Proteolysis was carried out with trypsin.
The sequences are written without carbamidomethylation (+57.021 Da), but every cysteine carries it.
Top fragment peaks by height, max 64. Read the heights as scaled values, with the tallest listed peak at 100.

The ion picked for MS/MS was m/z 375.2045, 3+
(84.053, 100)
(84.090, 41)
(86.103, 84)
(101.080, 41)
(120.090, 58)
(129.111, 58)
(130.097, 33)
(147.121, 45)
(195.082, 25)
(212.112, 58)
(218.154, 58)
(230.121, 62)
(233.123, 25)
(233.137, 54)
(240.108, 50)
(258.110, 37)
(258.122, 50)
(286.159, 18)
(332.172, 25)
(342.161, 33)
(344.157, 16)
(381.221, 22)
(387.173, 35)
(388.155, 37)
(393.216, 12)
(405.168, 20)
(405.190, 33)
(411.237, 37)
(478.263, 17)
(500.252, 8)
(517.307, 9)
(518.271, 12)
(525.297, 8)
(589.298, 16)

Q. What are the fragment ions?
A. 218.154 = y2 +AK, 381.221 = y3 +Y, 478.263 = y4 +P, 258.110 = b2 +QE, 405.168 = b3 +F, 518.271 = b4 +L, 589.298 = y5-NH3, 240.108 = b2-H2O, 387.173 = b3-H2O, 388.155 = b3-NH3, 500.252 = b4-H2O, 230.121 = a2

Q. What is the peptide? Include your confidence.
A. QEFLQPYAK
Estimated probability: 99%

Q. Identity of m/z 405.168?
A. m/z: 405.168 | Ion: b3 | Description: the first 3 residues (QEF), charge 1+

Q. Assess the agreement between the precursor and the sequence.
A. Calculated m/z: 375.1976; error: +18.4 ppm.

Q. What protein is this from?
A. Glucose-6-phosphate 1-dehydrogenase (zwf, Q9ZKB2, Helicobacter pylori), residues 358 to 366.

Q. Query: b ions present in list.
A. b2, b3 and b4.